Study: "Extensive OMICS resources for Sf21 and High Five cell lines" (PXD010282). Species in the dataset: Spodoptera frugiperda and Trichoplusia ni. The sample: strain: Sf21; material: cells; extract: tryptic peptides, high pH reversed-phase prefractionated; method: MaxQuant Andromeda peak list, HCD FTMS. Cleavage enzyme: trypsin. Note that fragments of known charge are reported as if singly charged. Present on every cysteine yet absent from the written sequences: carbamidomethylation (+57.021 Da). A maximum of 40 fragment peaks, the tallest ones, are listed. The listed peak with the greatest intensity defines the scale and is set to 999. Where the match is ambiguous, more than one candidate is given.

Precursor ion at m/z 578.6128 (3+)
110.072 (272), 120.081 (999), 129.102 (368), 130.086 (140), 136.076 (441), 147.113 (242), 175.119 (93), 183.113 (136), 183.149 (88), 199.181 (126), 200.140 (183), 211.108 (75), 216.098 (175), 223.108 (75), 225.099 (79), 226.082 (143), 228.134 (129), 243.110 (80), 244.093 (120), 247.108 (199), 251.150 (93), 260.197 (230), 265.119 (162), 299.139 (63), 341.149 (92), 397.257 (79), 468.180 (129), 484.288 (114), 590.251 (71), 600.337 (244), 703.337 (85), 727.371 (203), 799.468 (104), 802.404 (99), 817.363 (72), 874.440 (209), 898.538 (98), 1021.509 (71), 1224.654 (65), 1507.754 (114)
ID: INENQNFFNESHIK [99%]
Mods: none
Formula: C76H112N22O25
Calculated mass: 1732.8169 Da
Precursor mass error: -0.2 ppm
Matched intensity: 61%
Peaks accounted for:
110.072 272 imm. H
120.081 999 imm. F
129.102 368 y1-H2O
130.086 140 y1-NH3
136.076 441 n/a
147.113 242 y1
175.119 93 n/a
183.113 136 n/a
183.149 88 n/a
199.181 126 n/a
200.140 183 a2
211.108 75 b2-NH3
216.098 175 internal-NE-CO
223.108 75 n/a
225.099 79 internal-SH
226.082 143 internal-NE-H2O
228.134 129 b2
243.110 80 internal-NQ
244.093 120 internal-NE
247.108 199 n/a
251.150 93 internal-HI
260.197 230 y2
265.119 162 n/a
299.139 63 n/a
341.149 92 n/a
397.257 79 y3
468.180 129 n/a
484.288 114 y4
590.251 71 n/a
600.337 244 n/a
703.337 85 n/a
727.371 203 y6
799.468 104 n/a
802.404 99 n/a
817.363 72 n/a
874.440 209 y7
898.538 98 n/a
1021.509 71 y8
1224.654 65 n/a
1507.754 114 n/a